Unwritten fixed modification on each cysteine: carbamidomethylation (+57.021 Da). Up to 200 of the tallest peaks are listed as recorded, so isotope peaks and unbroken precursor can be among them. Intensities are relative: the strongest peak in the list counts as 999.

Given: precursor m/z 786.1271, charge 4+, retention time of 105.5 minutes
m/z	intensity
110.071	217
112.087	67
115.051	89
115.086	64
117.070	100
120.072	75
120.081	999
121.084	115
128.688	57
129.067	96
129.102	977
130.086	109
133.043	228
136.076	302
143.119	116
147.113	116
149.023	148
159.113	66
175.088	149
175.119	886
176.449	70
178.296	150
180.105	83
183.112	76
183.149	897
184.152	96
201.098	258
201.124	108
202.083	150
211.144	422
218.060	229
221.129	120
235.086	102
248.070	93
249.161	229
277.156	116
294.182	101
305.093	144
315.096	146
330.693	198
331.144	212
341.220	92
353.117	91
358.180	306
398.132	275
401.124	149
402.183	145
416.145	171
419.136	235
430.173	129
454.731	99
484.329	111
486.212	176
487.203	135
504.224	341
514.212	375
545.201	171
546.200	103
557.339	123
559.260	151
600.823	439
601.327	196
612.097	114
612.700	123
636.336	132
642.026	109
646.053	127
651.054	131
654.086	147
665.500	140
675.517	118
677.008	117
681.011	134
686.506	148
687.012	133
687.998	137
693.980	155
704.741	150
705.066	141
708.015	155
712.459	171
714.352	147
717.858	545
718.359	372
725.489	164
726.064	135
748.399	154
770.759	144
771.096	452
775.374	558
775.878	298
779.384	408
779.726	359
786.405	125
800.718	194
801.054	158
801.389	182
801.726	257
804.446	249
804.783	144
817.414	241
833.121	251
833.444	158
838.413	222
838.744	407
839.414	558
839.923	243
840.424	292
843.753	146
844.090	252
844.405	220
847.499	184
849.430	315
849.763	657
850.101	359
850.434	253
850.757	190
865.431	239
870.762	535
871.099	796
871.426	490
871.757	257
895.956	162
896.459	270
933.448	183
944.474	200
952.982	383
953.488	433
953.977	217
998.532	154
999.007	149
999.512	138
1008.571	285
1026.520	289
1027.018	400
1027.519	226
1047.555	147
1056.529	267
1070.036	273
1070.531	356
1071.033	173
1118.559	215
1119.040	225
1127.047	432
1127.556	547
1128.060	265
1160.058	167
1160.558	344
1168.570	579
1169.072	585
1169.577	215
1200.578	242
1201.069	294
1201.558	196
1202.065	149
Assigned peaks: [(175.119, "y1 +R"), (330.693, "y5(2+)"), (600.823, "y11(2+)"), (636.336, "y12(2+) +A"), (717.858, "y13(2+) +M(diox)"), (775.374, "y14(2+) +D"), (839.414, "y15(2+) +K"), (895.956, "y16(2+) +L"), (952.982, "y17(2+) +N"), (1026.520, "y18(2+) +F"), (1070.036, "y19(2+) +S"), (1127.047, "y20(2+) +N"), (1200.578, "y21(2+) +M(ox)"), (800.718, "y21(3+)"), (838.413, "y22(3+) +L"), (870.762, "y23(3+) +P"), (115.051, "b2 +GG"), (202.083, "b3 +S"), (419.136, "b5 +CG"), (944.474, "y17-NH3(2+)"), (1118.559, "y20-NH3(2+)"), (1168.570, "y21-CH4SO(2+)"), (401.124, "b5-H2O"), (514.212, "b6-H2O"), (305.093, "int GSC"), (331.144, "int CGL"), (358.180, "int PLM(ox)"), (559.260, "int PLM(ox)NS"), (112.087, "Imm-R-NH3"), (120.081, "Imm-F"), (133.043, "Imm-C(cam)"), (121.084, "Imm-F iso1"), (601.327, "y11(2+) iso1"), (718.359, "y13(2+) iso1"), (775.878, "y14(2+) iso1"), (801.054, "y21(3+) iso1"), (801.389, "y21(3+) iso2"), (801.726, "y21(3+) iso3"), (838.744, "y22(3+) iso1"), (839.923, "y15(2+) iso1"), (840.424, "y15(2+) iso2"), (871.099, "y23(3+) iso1"), (871.426, "y23(3+) iso2"), (871.757, "y23(3+) iso3"), (896.459, "y16(2+) iso1"), (953.488, "y17(2+) iso1"), (1027.018, "y18(2+) iso1"), (1027.519, "y18(2+) iso2"), (1070.531, "y19(2+) iso1"), (1071.033, "y19(2+) iso2"), (1127.556, "y20(2+) iso1"), (1128.060, "y20(2+) iso2"), (1169.072, "y21-CH4SO(2+) iso1"), (1169.577, "y21-CH4SO(2+) iso2")]
Potential peptides: {"GGSCGLPLM(ox)NSFNLKDM(diox)APGLGSETRLDR": 0.90}
Formula: C129H213N39O46S3 | Mass error: +3.3 ppm | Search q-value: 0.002 | Protein match: GATOR2 complex protein WDR24 (WDR24, Q96S15) | Residues: 474-502 | Observed mass: 3140.479 Da

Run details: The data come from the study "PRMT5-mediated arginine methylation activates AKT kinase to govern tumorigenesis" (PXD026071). The sample was prepared from Homo sapiens. Conditions of this sample: strain: HEK293T; material: cells; genotype: HA-AKT1 overexpression; time: 48 h post transfection; extract: HA immunoprecipitation, AKT1 gel band. Enzyme used for proteolysis: trypsin. MS instrument: Orbitrap Fusion Lumos | fragmentation: HCD.